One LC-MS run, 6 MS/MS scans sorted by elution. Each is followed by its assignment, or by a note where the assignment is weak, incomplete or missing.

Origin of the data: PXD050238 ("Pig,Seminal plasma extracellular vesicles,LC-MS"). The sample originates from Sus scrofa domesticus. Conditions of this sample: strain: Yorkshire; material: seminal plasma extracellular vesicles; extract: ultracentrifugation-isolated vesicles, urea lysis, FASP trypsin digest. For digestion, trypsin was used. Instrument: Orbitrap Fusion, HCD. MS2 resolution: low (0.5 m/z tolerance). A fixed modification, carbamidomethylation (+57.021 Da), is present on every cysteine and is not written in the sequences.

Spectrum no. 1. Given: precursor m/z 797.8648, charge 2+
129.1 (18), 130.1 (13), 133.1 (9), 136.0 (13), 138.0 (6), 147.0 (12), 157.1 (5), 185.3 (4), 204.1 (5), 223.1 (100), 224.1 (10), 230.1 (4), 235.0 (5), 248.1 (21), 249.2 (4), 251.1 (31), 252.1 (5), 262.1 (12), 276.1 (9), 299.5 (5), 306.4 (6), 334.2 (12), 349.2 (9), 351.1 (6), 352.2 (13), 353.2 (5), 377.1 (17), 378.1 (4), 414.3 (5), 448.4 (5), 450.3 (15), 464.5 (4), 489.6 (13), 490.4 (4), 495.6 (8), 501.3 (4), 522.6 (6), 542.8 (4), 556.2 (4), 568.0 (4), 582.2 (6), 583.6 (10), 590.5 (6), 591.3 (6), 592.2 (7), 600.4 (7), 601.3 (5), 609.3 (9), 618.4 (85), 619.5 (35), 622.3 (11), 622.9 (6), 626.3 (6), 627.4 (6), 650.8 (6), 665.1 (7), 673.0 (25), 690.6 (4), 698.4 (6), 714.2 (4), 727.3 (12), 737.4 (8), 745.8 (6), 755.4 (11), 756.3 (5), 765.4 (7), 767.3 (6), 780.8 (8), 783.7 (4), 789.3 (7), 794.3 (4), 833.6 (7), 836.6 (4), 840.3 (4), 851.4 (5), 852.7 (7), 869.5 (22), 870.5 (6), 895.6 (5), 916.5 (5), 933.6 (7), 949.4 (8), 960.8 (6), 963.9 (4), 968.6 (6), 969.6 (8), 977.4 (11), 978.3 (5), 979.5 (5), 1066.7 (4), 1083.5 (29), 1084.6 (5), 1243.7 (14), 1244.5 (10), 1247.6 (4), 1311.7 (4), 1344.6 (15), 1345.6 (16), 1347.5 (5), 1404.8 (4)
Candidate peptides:
1. SYTCN[+0.9840]VNHPATTTK [75%]
2. SYTCNVN[+0.9840]HPATTTK [20%]
Positional isomers that this scan does not fully resolve.
Explained peaks, taking the likeliest candidate: 129.1 y1-H2O, 136.0 Imm-Y, 147.0 y1, 223.1 a2, 230.1 y2-H2O, 248.1 y2, 251.1 b2, 334.2 b3-H2O, 349.2 y3, 352.2 b3, 450.3 y4, 600.4 y6-H2O, 609.3 b5-H2O, 618.4 y6, 619.5 y6 M+1, 622.3 y11^2+, 627.4 b5, 673.0 y12^2+, 698.4 a6, 737.4 y7-H2O, 755.4 y7, 756.3 y7 M+1, 840.3 b7, 851.4 y8-H2O, 869.5 y8, 870.5 y8 M+1, 949.4 a8, 968.6 y9, 977.4 b8, 978.3 b8 M+1, 1083.5 y10, 1084.6 y10 M+1, 1243.7 y11, 1344.6 y12, 1347.5 b12

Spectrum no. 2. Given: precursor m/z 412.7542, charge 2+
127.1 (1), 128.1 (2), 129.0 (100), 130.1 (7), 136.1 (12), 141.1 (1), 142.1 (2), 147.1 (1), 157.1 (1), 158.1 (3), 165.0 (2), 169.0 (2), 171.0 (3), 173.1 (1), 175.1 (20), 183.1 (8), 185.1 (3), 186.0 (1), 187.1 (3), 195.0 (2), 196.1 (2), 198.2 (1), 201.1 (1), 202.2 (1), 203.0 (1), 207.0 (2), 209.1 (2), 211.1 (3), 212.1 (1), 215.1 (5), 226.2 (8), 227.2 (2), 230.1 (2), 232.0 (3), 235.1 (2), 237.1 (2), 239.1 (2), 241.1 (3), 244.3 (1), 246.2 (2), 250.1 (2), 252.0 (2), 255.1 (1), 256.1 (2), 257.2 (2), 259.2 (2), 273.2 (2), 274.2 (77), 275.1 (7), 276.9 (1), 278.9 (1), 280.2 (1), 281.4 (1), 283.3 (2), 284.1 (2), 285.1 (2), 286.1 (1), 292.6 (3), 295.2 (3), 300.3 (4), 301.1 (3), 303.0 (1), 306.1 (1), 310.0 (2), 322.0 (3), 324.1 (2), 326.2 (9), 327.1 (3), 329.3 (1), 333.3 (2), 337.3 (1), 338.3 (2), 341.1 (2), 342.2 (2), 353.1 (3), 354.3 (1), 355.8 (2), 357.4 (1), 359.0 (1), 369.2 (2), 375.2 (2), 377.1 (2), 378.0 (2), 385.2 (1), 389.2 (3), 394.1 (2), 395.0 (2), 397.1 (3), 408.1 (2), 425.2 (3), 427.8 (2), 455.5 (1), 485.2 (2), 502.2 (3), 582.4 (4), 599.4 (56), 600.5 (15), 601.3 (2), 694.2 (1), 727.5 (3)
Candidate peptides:
1. PKPIN[+0.9840]VR [99%]
Bonds covered: 6 of 6
Residues the ladder does not order: none
Explained peaks: 158.1 y1-NH3, 175.1 y1, 226.2 b2, 257.2 y2-NH3, 274.2 y2, 295.2 a3, 389.2 y3, 502.2 y4, 582.4 y5-NH3, 599.4 y5, 600.5 y5 M+1, 727.5 y6

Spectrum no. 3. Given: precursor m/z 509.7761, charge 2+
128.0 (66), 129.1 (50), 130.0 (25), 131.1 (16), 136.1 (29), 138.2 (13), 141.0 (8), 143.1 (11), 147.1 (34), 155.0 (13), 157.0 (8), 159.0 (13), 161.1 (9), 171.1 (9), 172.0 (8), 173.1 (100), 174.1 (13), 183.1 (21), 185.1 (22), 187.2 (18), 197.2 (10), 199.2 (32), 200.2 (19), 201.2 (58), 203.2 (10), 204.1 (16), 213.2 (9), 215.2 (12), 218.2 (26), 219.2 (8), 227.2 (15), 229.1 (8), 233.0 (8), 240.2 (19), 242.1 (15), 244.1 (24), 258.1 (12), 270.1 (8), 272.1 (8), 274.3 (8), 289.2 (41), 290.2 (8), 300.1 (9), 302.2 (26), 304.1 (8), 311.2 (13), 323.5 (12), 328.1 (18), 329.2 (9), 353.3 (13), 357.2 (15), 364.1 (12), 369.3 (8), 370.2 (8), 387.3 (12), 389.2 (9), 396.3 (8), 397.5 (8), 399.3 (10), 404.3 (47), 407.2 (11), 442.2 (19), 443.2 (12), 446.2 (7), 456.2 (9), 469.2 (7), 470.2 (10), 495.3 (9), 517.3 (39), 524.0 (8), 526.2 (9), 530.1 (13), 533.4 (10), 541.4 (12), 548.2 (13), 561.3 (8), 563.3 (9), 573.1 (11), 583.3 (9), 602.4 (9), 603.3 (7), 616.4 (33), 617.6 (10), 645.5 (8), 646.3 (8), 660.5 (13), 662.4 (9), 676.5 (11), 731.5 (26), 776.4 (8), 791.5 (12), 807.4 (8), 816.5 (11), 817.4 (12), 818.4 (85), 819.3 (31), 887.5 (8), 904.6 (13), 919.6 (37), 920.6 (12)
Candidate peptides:
1. VTSDVIN[+0.9840]AAK [98%]
Bonds covered: 9 of 9
Residues the ladder does not order: none
Explained peaks: 147.1 y1, 173.1 a2, 183.1 b2-H2O, 201.2 b2, 218.2 y2, 270.1 b3-H2O, 272.1 y3-NH3, 289.2 y3, 404.3 y4, 517.3 y5, 616.4 y6, 617.6 y6 M+1, 731.5 y7, 818.4 y8, 819.3 y8 M+1, 919.6 y9, 920.6 y9 M+1

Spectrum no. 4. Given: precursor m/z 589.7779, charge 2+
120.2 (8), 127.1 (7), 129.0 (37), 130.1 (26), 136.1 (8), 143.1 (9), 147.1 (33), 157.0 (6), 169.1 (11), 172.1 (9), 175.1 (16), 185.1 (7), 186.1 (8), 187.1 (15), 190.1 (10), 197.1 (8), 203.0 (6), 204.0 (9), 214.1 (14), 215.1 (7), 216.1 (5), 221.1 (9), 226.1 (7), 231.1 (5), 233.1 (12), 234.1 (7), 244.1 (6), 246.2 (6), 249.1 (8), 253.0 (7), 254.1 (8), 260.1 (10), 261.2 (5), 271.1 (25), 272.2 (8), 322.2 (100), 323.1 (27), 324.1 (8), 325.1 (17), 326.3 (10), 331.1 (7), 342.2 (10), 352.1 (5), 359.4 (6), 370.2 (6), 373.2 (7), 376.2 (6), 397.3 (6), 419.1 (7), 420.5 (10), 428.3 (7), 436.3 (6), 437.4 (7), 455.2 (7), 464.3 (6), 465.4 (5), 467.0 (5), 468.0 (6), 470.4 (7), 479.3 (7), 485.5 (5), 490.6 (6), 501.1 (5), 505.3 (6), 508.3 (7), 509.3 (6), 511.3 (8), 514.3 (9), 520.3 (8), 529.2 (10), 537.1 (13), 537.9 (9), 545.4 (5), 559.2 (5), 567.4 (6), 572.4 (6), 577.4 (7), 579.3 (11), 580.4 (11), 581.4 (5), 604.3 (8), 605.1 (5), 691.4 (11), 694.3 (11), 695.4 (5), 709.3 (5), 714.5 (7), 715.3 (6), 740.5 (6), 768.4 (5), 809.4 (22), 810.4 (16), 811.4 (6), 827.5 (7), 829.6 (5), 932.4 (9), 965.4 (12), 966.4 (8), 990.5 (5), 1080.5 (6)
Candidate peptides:
1. VNGVDDAAN[+0.9840]FR [95%]
Bonds covered: 8 of 10
Residues the ladder does not order: V1-N2, A8-N9
Explained peaks: 120.2 Imm-F, 175.1 y1, 186.1 a2, 197.1 b2-NH3, 214.1 b2, 254.1 b3-NH3, 271.1 b3, 322.2 y2, 342.2 a4, 352.1 b4-H2O, 370.2 b4, 508.3 y4, 579.3 y5, 694.3 y6, 695.4 y6 M+1, 809.4 y7, 965.4 y9, 966.4 y9 M+1

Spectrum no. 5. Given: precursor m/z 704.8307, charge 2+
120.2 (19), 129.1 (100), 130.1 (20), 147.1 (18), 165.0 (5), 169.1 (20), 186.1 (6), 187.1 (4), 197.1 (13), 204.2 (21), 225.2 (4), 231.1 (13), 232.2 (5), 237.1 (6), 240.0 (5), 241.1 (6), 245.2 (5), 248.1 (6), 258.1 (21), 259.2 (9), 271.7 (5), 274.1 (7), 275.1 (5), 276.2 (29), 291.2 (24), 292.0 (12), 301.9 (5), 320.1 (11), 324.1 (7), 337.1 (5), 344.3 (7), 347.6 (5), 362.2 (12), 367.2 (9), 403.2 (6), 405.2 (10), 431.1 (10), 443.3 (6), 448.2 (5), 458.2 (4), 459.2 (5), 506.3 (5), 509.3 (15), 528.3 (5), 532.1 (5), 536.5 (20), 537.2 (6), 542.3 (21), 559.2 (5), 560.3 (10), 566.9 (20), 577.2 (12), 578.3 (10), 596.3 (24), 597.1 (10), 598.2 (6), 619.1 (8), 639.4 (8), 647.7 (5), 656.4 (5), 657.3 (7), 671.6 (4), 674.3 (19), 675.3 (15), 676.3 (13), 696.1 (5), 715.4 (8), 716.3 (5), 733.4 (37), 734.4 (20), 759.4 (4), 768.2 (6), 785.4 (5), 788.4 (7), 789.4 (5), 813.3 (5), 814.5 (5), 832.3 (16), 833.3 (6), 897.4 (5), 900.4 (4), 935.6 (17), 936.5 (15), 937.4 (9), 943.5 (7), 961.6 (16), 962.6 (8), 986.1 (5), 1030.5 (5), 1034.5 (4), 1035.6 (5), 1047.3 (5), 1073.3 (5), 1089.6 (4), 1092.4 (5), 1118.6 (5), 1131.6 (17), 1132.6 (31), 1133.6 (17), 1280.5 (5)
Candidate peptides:
1. N[+0.9840]GFQEVHSFASGK [98%]
Bonds covered: 10 of 12
Residues the ladder does not order: N1-F3
Explained peaks: 120.2 Imm-F, 129.1 y1-H2O, 147.1 y1, 186.1 y2-H2O, 204.2 y2, 274.1 y3-NH3, 291.2 y3, 320.1 b3, 344.3 y4-H2O, 362.2 y4, 367.2 y7^2+, 431.1 b4-NH3, 448.2 b4, 509.3 y5, 559.2 b5-H2O, 560.3 b5-NH3, 577.2 b5, 596.3 y6, 597.1 y6 M+1, 676.3 b6, 715.4 y7-H2O, 733.4 y7, 734.4 y7 M+1, 785.4 a7, 813.3 b7, 832.3 y8, 833.3 y8 M+1, 900.4 b8, 943.5 y9-H2O, 961.6 y9, 962.6 y9 M+1, 1030.5 b9-NH3, 1089.6 y10, 1118.6 b10

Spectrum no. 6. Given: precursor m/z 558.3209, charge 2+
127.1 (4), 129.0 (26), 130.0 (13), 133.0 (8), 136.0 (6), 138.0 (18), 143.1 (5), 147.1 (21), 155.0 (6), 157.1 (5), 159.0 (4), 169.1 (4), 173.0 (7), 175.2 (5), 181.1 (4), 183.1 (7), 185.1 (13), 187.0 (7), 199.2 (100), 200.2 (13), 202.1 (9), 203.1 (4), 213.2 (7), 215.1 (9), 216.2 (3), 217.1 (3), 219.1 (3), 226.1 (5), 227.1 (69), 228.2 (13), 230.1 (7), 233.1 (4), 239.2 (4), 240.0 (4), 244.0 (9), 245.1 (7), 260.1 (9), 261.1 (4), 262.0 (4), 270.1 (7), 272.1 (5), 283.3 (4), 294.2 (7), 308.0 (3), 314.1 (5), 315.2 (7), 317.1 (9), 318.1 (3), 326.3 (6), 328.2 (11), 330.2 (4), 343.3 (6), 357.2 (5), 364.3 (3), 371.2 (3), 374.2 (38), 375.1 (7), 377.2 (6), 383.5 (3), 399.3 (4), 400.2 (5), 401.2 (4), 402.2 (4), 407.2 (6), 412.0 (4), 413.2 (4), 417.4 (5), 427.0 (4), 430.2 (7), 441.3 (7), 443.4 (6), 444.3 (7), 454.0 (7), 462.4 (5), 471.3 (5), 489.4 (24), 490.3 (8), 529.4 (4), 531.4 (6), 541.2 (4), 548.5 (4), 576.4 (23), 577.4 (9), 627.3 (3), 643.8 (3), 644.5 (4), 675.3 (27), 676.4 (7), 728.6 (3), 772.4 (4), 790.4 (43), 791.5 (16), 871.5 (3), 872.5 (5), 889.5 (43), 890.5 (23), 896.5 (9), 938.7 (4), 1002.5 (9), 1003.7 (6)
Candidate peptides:
1. ILVDVSN[+0.9840]NLK [85%]
2. ILVDVSNN[+0.9840]LK [15%]
Positional isomers that this scan does not fully resolve.
Bonds covered: 9 of 9
Residues the ladder does not order: none
Explained peaks, taking the likeliest candidate: 129.0 y1-H2O, 147.1 y1, 199.2 a2, 227.1 b2, 260.1 y2, 326.3 b3, 357.2 y3-NH3, 374.2 y3, 375.1 y3 M+1, 441.3 b4, 489.4 y4, 490.3 y4 M+1, 576.4 y5, 577.4 y5 M+1, 627.3 b6, 675.3 y6, 676.4 y6 M+1, 772.4 y7-H2O, 790.4 y7, 791.5 y7 M+1, 871.5 y8-H2O, 872.5 y8-NH3, 889.5 y8, 890.5 y8 M+1, 1002.5 y9, 1003.7 y9 M+1